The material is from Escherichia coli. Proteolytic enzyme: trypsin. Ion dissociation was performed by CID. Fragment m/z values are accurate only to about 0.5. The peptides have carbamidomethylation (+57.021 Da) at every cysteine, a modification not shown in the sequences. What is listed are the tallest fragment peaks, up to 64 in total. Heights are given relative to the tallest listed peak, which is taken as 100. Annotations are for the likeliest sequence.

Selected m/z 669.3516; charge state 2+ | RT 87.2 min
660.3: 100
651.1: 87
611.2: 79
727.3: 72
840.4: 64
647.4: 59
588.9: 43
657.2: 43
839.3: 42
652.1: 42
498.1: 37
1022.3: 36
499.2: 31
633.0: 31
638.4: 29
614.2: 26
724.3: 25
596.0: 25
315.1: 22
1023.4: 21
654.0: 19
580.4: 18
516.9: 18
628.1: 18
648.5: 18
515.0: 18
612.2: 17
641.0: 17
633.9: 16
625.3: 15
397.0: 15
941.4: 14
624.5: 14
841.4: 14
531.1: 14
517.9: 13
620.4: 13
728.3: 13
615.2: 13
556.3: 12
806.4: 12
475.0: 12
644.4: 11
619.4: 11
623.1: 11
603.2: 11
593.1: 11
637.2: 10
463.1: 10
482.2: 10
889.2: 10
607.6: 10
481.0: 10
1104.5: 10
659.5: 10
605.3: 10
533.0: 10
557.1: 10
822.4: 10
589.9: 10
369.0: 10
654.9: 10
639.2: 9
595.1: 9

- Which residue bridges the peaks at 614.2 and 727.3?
  The gap is 113.1, which matches leucine or isoleucine (L/I), residue mass 113.1.

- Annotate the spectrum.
  y3 at 397.0, y4 at 498.1, y5 at 611.2, y6 at 724.3, y7 at 839.3, b3 at 315.1, b6 at 614.2, b7 at 727.3, b8 at 840.4, b9 at 941.4, b10 at 1104.5, b5-NH3 at 482.2, precursor-H2O 2+ at 660.3, y5 isotope at 612.2, b6 isotope at 615.2, b7 isotope at 728.3, b8 isotope at 841.4

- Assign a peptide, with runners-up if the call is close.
  VSQALDILTYTN, 0.99

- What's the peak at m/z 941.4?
  The m/z 941.4 peak is b9, meaning the first 9 residues (VSQALDILT), charge 1+.

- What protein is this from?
  Large ribosomal subunit protein uL22 (rplV, P61177), residues 29 to 40.

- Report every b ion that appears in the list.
  b3, b6, b7, b8, b9 and b10.

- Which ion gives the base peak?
  The identity of the m/z 660.3 peak is precursor-H2O 2+: the whole peptide after loss of water.